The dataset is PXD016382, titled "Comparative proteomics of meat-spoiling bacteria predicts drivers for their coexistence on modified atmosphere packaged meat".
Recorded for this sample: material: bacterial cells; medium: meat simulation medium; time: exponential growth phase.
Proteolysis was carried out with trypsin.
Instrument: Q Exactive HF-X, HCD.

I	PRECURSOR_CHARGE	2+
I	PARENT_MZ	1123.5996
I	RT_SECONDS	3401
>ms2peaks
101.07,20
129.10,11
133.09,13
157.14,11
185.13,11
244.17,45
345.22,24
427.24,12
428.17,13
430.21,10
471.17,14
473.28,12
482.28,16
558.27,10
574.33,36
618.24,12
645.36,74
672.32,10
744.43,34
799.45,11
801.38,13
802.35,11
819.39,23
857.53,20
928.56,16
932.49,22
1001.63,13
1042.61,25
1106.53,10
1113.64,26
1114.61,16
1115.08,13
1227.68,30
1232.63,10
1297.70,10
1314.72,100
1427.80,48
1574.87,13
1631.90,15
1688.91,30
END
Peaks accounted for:
mz,ion
244.17,y2 +PK
345.22,y3 +T
473.28,y4 +Q
574.33,y5 +T
645.36,y6 +A
744.43,y7 +V
857.53,y8 +L
928.56,y9 +A
1042.61,y10 +N
1113.64,y11 +A
1227.68,y12 +N
1314.72,y13 +S
1427.80,y14 +I
1574.87,y15 +F
1631.90,y16 +G
1688.91,y17 +G
185.13,b2 +AL
427.24,b5 +QGG
558.27,b6 +M
672.32,b8 +GG
819.39,b9 +F
129.10,y1-H2O
1297.70,y13-NH3
801.38,b9-H2O
157.14,a2
1115.08,parent-NH3²⁺
101.07,Q immonium
Proposed peptides:
  ALQGGMGGFISNANALVATQTPK (almost certain)
Error: +14.3 ppm; Bonds covered: 18 of 22